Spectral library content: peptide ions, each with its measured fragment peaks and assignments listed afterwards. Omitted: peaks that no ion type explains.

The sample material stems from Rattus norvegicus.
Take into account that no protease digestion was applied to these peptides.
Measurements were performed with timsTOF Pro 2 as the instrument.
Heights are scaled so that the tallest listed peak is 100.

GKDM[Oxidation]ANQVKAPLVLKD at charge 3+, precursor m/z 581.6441
310.2080:3 <PLV internal>
342.7080:2 <y6(2+)>
375.2140:2 <y3>
448.1740:1 <b4>
519.2160:2 <b5>
684.4180:2 <y6>
755.4550:3 <y7>
761.3050:2 <b7>
860.3790:4 <b8>
883.5530:4 <y8>
988.4780:3 <b9>
1269.6440:2 <b12>
1368.7061:23 <b13>
1481.8140:12 <b14>
1493.8170:2 <y14-CH4SO>
1557.7990:3 <y14>
1621.9170:4 <y15-CH4SO>
1742.9290:100 <precursor>
Est. probability: 99%

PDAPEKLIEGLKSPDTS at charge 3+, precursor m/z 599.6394
319.6630:1 <b6(2+)>
367.1950:1 <b7-H2O(2+)>
506.2020:2 <y5>
510.2180:1 <b5>
634.2900:1 <y6>
638.3090:5 <b6>
747.3780:2 <y7>
804.3990:4 <y8>
836.4900:1 <a8>
864.4760:4 <b8>
915.4330:2 <y9-H2O>
933.4440:4 <y9>
993.5070:5 <b9>
1159.6110:1 <y11>
1399.7159:2 <y13-NH3>
1513.8020:5 <y14>
1584.8380:5 <y15>
1590.8080:6 <b15>
1663.8680:2 <a16>
1664.8719:3 <a16 13C>
1682.8610:1 <y16-NH3>
1691.8610:10 <b16>
1699.8580:8 <y16>
1796.9060:100 <precursor>
Est. probability: 99%

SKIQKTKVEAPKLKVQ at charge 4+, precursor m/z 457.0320
329.2130:21 <b3>
374.2330:29 <y3>
428.2460:18 <KVEA internal>
470.3030:20 <y4-NH3>
487.3100:42 <y4>
497.7880:16 <y9-NH3(2+)>
548.3330:17 <b10-H2O(2+)>
566.3920:39 <PKLKV internal>
567.3590:12 <b5-H2O>
568.3460:18 <b5-NH3>
585.3570:26 <b5>
615.4120:37 <y5>
669.9050:12 <b12(2+)>
676.4110:25 <y12-NH3(2+)>
712.4640:100 <y6>
783.4980:46 <y7>
894.5510:20 <y8-H2O>
895.5500:26 <b8-H2O>
912.5390:22 <y8>
994.6040:16 <y9-NH3>
1011.6110:28 <y9>
1139.7010:25 <y10>
1240.7330:55 <y11>
1368.8500:40 <y12>
1479.8680:41 <y13-NH3>
1480.8750:63 <y13-NH3 13C>
Est. probability: 99%